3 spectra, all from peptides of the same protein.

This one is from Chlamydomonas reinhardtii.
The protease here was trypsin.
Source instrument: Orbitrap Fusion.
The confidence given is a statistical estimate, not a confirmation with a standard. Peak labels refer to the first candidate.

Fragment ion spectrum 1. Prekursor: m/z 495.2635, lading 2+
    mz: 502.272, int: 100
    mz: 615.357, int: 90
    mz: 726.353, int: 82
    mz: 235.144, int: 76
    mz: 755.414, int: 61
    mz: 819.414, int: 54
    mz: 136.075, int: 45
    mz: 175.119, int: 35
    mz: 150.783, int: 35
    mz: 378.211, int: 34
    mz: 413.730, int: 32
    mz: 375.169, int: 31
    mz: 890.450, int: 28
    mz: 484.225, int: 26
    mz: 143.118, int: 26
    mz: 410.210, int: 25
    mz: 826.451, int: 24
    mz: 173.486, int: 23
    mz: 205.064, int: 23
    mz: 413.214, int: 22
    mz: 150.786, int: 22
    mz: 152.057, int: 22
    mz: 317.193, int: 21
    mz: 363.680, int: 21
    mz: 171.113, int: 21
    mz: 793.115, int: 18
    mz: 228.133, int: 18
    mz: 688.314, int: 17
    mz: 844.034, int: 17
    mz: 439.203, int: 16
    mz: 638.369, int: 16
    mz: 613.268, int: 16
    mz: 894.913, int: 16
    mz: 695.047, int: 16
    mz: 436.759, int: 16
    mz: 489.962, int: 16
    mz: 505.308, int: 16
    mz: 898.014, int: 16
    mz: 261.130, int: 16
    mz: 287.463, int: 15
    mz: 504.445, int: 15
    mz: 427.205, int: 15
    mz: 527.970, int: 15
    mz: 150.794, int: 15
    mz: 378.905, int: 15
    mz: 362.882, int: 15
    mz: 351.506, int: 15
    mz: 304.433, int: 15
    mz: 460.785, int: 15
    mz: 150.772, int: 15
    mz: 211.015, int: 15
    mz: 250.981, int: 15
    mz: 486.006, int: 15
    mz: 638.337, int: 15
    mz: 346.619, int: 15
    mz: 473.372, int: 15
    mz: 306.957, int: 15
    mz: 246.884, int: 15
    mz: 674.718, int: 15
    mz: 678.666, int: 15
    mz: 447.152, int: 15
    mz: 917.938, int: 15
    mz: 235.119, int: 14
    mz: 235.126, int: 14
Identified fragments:
502.272	y5
615.357	y6
726.353	b8-H2O
755.414	y8-CH4SO
819.414	y8
175.119	y1
378.211	y8-CH4SO(2+)
375.169	b4
890.450	y9
143.118	a2
410.210	y8(2+)
826.451	y9-CH4SO
317.193	y3
171.113	b2
228.133	b3
Possible peptides:
  VAGM[+15.9949]LGQAAR, probability 99%

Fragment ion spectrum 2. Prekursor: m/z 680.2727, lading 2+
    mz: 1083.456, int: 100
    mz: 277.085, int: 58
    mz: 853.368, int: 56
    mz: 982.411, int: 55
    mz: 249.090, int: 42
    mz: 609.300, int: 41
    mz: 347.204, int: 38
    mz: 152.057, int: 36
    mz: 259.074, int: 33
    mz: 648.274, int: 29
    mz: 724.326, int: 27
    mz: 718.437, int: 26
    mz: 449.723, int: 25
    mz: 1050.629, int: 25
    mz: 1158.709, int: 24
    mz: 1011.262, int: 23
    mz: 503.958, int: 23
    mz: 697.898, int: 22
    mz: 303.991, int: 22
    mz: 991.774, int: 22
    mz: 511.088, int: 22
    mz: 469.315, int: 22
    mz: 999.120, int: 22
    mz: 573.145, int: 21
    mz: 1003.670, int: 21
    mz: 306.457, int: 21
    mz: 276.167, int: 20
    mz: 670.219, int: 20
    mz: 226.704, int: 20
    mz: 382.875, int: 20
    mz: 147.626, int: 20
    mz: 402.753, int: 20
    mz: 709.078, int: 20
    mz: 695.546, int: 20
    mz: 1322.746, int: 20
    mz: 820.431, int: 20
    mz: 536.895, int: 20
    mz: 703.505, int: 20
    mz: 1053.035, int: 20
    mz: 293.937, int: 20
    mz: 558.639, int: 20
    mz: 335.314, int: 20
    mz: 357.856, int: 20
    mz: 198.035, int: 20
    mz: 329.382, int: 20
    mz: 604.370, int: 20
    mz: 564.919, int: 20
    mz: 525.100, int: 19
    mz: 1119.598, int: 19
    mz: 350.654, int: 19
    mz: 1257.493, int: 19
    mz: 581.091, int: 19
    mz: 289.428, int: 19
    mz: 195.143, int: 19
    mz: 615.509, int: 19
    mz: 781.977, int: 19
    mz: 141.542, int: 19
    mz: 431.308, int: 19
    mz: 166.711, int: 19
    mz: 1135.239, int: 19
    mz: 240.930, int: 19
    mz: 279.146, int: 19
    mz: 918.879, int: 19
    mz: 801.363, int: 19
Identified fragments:
1083.456	y9
277.085	b2
853.368	y7
982.411	y8
249.090	a2
609.300	y5
347.204	y3
259.074	b2-H2O
648.274	prec-CH4SO(2+)
724.326	y6
276.167	y2
Possible peptides:
  M[+15.9949]ETEEDFDATR, probability 99%

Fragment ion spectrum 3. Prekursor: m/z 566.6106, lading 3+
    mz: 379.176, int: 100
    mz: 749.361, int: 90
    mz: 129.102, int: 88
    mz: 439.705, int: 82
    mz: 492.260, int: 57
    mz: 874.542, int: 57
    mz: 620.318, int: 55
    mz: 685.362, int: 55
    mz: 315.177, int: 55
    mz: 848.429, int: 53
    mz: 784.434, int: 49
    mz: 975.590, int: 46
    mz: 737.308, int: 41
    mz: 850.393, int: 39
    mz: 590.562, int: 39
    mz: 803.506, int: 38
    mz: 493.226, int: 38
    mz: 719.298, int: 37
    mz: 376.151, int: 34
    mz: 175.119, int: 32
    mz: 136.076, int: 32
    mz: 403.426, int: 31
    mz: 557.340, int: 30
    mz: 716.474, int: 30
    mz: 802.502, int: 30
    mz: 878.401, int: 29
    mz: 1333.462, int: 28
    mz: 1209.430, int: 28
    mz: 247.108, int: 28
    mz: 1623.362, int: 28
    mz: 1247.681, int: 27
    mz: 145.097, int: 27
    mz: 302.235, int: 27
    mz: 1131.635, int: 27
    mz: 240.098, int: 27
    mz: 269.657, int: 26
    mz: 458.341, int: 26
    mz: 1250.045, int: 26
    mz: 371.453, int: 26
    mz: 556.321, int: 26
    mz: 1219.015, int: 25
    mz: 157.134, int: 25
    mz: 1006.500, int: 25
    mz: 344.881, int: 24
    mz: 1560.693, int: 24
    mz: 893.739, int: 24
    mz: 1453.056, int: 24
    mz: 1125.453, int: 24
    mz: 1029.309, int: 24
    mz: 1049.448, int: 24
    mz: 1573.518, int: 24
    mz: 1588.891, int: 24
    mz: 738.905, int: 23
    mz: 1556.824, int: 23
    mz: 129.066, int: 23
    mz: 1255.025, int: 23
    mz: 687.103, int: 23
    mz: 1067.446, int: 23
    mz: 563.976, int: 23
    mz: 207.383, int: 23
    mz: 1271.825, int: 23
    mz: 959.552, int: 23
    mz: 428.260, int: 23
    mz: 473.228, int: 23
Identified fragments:
379.176	y3
749.361	y6
492.260	y4
620.318	y5
685.362	y6-CH4SO
315.177	y3-CH4SO
848.429	y7
784.434	y7-CH4SO
737.308	b6
850.393	b7
719.298	b6-H2O
376.151	b3-H2O
175.119	y1
136.076	immonium Y
556.321	y5-CH4SO
428.260	y4-CH4SO
Possible peptides:
  EYTSQQIVEQLGM[+15.9949]R, probability 99%

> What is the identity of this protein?
Protein transport protein SEC23 (CHLRE_03g180850v5, A8JH39).

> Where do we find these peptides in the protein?
EYTSQQIVEQLGMR (188-201), VAGMLGQAAR (416-425), METEEDFDATR (536-546).

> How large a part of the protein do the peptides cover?
5% (35 of 762 residues).